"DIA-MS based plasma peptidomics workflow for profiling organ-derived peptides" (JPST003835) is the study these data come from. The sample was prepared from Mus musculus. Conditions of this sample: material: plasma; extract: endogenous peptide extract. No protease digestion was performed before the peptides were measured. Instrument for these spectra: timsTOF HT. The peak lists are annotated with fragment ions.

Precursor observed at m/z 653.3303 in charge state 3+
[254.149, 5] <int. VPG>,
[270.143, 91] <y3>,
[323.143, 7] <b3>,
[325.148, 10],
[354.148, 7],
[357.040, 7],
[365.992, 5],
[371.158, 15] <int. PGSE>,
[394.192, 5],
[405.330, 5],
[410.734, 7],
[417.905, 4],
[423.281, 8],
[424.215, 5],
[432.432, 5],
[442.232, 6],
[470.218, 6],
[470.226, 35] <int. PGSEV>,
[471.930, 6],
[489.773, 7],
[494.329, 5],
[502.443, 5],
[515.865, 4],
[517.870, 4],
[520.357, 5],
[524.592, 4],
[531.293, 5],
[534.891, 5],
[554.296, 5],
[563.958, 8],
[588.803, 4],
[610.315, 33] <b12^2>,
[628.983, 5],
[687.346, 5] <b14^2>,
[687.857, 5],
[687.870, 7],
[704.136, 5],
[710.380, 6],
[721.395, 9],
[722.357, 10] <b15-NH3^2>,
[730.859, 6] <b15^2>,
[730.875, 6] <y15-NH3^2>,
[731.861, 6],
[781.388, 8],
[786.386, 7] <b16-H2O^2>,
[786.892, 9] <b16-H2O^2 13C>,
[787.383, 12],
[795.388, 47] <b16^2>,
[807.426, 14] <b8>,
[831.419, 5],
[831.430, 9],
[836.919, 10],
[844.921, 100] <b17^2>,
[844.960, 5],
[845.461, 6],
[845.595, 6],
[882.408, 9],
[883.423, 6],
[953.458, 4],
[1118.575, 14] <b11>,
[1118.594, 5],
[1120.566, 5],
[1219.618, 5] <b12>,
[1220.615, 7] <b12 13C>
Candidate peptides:
#1 NHAASRVAPDVTPGSEVPGP 90%
Calculated mass: 1956.9654 Da
Precursor error: +1.9 ppm
Intensity explained: 60%
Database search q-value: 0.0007
From protein: Cyclic AMP-responsive element-binding protein 3-like protein 3 (Creb3l3, Q91XE9)
Taxon: Mus musculus
Observed mass: 1956.969 Da
Stretches of unproven order: N1-A3, A4-A8, P9-V11, P13-G14, P18-P20